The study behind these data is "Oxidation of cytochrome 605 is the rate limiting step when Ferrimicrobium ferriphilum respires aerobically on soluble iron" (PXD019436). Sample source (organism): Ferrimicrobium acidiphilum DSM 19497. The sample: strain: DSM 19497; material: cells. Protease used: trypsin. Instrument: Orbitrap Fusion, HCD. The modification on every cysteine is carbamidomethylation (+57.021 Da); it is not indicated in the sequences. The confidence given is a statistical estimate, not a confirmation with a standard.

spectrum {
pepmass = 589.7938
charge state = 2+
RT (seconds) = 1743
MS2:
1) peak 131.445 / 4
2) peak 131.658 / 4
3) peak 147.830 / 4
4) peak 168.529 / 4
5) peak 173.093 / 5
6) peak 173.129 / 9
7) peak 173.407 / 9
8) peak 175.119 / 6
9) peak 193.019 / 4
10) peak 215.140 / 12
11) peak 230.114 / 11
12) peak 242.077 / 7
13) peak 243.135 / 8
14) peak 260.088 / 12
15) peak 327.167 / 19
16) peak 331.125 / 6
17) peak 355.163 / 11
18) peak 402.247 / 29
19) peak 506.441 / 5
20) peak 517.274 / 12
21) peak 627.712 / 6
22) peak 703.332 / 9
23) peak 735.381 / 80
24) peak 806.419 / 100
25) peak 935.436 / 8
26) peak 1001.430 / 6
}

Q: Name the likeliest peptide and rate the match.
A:
1) GDSIAFADGAVR (confident)

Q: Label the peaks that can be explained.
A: y8 = 806.42, y7 = 735.38, y4 = 402.25, b3 = 260.09, y5 = 517.27, b4-18 = 355.16, b3-18 = 242.08, y1 = 175.12

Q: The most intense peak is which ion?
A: The peak at m/z 806.419 is y8: the last 8 residues (AFADGAVR), charge 1+.

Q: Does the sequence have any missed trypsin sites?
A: No missed sites.